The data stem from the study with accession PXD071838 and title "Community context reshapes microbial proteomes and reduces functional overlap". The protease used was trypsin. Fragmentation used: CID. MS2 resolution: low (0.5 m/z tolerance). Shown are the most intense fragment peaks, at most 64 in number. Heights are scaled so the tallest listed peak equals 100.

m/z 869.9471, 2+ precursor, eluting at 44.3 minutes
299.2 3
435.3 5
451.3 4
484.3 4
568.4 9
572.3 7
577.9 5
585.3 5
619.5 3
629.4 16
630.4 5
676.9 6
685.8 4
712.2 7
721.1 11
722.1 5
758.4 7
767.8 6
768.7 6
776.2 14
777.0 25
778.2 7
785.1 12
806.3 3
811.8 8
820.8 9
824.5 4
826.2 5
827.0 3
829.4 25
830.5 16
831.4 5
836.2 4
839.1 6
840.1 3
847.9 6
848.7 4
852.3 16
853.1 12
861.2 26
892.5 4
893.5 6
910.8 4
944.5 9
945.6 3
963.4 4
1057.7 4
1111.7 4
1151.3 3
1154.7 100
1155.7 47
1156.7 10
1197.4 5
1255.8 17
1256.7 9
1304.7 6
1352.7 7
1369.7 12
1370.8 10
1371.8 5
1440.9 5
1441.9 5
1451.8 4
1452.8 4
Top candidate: VAQANTPLDAEGHFIR 0.99
Modified residues: none | Molecular formula: C76H119N23O24 | Theoretical neutral mass: 1737.8798 Da | Mass error: -0.1 ppm | Observed mass: 1737.880 Da
Ions assigned: 299.2 is b3 | 435.3 is y3 | 484.3 is b5 | 568.4 is b6-NH3 | 572.3 is y4 | 577.9 is y10^2 | 585.3 is b6 | 629.4 is y5 | 630.4 is y5 M+1 | 721.1 is y13^2 | 758.4 is y6 | 785.1 is y14^2 | 820.8 is y15^2 | 829.4 is y7 | 830.5 is y7 M+1 | 861.2 is precursor-H2O^2 | 892.5 is b9-H2O | 893.5 is b9-NH3 | 944.5 is y8 | 945.6 is y8 M+1 | 963.4 is b10-H2O | 1057.7 is y9 | 1154.7 is y10 | 1155.7 is y10 M+1 | 1255.8 is y11 | 1256.7 is y11 M+1 | 1304.7 is b13 | 1352.7 is y12-NH3 | 1369.7 is y12 | 1370.8 is y12 M+1 | 1451.8 is b14 | 1452.8 is b14 M+1